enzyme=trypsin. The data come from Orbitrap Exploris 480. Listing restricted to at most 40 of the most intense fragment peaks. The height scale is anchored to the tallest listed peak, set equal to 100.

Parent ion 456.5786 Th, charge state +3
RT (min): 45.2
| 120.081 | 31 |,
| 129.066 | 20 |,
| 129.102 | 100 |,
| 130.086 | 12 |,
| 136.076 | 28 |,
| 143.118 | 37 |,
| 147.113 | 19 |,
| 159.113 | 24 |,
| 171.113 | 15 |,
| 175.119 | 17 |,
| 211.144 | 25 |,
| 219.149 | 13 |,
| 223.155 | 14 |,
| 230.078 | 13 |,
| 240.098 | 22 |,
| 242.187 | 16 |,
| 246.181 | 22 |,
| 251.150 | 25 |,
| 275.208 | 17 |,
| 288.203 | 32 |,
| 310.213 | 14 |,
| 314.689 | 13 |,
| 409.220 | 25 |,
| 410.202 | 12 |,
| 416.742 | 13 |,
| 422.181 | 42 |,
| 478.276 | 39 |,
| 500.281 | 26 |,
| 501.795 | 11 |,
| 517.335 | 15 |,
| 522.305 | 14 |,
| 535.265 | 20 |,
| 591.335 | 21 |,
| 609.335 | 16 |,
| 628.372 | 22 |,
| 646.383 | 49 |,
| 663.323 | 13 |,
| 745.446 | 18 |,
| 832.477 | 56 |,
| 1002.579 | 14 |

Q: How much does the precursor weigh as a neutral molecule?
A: 1366.714 Da. Working: subtract the proton mass 1.00728 from the m/z, then multiply by 3.

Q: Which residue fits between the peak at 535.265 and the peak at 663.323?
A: Observed 128.058, residue mass 128.059, matched to glutamine (Q).

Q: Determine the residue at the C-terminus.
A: R, that is, arginine.

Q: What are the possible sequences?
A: HLLNINQIC[Carbamidomethyl]SR
P(correct): 0.99

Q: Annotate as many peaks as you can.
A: 422.18: y3, 478.28: b4, 251.15: b2, 535.27: y4, 175.12: y1, 223.16: a2, 663.32: y5

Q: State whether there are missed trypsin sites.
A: No, none.

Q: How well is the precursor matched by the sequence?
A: The error is 0.0 ppm, given a calculated m/z of 456.5786.